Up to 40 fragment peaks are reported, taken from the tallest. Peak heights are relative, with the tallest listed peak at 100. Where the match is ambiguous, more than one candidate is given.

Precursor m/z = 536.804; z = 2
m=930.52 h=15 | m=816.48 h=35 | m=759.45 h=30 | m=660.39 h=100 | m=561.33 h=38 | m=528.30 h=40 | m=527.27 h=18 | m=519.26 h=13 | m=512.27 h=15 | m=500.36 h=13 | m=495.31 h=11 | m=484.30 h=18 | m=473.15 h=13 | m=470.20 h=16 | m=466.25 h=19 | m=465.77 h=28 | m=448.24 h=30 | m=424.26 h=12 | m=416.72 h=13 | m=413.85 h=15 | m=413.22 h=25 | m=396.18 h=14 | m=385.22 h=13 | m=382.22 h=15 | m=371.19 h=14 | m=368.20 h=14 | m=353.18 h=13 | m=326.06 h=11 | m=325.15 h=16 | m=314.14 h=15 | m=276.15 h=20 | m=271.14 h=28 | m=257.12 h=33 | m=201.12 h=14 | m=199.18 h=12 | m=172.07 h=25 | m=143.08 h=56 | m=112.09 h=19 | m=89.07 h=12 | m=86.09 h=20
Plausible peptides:
1. AANGVVIATEK: 99%
Modifications: none | Formula: C46H81N13O16 | Bonds covered: 7 of 10 | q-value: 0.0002 | Precursor neutral mass: 1071.593 Da | Residues the ladder does not order: A8-T9, E10-K11
Ion assignments:
y6	660.39
b2	143.08
prec-NH3²⁺	528.30
y5	561.33
y8	816.48
b3	257.12
y7	759.45
y4	448.24
int NGV	271.14
y9²⁺	465.77
b5	413.22
int NG	172.07
y2	276.15
immonium L/I	86.09
b6	512.27
y9	930.52
b4	314.14
a5	385.22

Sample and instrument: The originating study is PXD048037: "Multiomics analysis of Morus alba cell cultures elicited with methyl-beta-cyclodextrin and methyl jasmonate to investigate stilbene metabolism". Sample origin: Morus alba. Sample details: material: suspension culture cells; extract: total protein, phenol extraction, tryptic digest. The protease used was trypsin. The peptide ions were fragmented by CID; the mass spectrometer was 6550 iFunnel Q-TOF LC/MS.